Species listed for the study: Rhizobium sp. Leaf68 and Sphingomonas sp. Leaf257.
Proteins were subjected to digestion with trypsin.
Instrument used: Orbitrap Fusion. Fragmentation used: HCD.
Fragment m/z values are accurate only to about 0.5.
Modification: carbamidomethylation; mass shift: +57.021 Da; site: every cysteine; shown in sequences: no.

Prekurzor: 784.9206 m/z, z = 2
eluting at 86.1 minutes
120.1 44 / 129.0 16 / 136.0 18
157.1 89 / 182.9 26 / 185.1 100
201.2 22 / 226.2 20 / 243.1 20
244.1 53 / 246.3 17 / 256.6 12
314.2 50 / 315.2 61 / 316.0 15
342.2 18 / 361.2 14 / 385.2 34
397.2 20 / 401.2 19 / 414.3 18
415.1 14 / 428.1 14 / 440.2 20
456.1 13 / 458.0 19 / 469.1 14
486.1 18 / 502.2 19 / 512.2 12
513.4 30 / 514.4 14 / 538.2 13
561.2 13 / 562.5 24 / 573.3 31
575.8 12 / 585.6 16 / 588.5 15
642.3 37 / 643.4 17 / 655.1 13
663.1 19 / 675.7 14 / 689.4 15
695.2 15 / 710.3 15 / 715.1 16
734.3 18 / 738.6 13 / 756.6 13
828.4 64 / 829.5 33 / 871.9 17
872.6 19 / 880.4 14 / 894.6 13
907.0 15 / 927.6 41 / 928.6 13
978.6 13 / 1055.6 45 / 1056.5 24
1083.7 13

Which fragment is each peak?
{"244.1": "y2 +PK", "315.2": "y3 +A", "414.3": "y4 +V", "513.4": "y5 +V", "828.4": "y7 +WE", "927.6": "y8 +V", "1055.6": "y10 +GA", "185.1": "b2 +AL", "314.2": "b3 +E", "385.2": "b4 +A", "226.2": "y2-H2O", "157.1": "a2", "642.3": "b7 or y6", "829.5": "y7 iso1", "928.6": "y8 iso1"}

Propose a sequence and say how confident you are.
ALEAEGAVWEVVAPK, firm

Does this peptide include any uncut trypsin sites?
There are none.

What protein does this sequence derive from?
Catalase (HKX05_19820, A0A7Y7QYC4, Sphingomonas sanguinis), residues 591 to 605.